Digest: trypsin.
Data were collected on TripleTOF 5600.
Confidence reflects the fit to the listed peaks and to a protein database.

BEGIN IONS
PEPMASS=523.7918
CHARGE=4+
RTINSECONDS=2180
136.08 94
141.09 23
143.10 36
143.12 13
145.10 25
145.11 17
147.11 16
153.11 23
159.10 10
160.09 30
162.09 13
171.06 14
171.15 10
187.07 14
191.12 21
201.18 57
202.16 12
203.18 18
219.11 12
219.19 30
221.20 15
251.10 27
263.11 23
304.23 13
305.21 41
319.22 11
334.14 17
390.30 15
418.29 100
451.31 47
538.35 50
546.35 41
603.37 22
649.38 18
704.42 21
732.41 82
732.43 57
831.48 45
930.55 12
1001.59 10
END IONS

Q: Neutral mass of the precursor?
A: 2091.138 Da, i.e. (m/z − 1.00728) × 4.

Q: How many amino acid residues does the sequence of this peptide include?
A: Peptide length = 13 residues.

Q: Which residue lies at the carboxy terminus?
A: K, that is, lysine.

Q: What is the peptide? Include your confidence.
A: (itraq8)-LQGEVVAFDYQSK(itraq8), 99%

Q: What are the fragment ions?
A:
  136.08 Y immonium
  187.07 int GE
  191.12 int AF-CO
  219.11 int AF
  305.21 intact tag
  390.30 a1
  418.29 b1
  451.31 y1
  538.35 y2
  546.35 b2
  603.37 b3
  649.38 y3-NH3
  704.42 a4
  732.41 b4
  831.48 b5
  930.55 b6
  1001.59 b7